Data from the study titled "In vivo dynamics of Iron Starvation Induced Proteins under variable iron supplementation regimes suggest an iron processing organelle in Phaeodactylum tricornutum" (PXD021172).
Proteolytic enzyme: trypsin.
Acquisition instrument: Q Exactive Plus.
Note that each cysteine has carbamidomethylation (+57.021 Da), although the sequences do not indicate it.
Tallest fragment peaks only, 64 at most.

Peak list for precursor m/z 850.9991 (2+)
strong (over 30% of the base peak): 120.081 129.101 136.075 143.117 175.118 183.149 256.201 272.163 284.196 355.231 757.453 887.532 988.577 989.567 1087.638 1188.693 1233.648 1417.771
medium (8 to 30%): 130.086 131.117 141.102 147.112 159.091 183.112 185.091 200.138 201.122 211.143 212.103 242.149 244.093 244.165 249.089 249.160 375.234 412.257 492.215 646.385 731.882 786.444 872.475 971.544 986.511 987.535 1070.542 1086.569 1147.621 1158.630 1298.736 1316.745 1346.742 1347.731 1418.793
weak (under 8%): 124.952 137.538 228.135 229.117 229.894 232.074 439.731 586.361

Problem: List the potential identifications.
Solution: TGILQTVTGALSAISLR
Posterior probability: 99%
Competing matches: none

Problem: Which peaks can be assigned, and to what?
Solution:
mz,ion
175.118,y(1)+
375.234,y(3)+
646.385,y(6)+
887.532,y(9)+
988.577,y(10)+
1087.638,y(11)+
1188.693,y(12)+
1316.745,y(13)+
272.163,b(3)+
971.544,y(10)-NH3+
1298.736,y(13)-H2O+
244.165,a(3)+
242.149,GAL internal
284.196,GIL internal
355.231,ILQ internal
412.257,GILQ internal

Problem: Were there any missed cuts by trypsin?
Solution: Missed cleavages: none.

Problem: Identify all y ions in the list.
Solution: y1, y3, y6, y9, y10, y11, y12 and y13.

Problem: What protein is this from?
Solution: Oxidoreductase FAD/NAD(P)-binding domain-containing protein (PTTT1_LOCUS55217, A0A8J9SJS1), residues 99 to 115.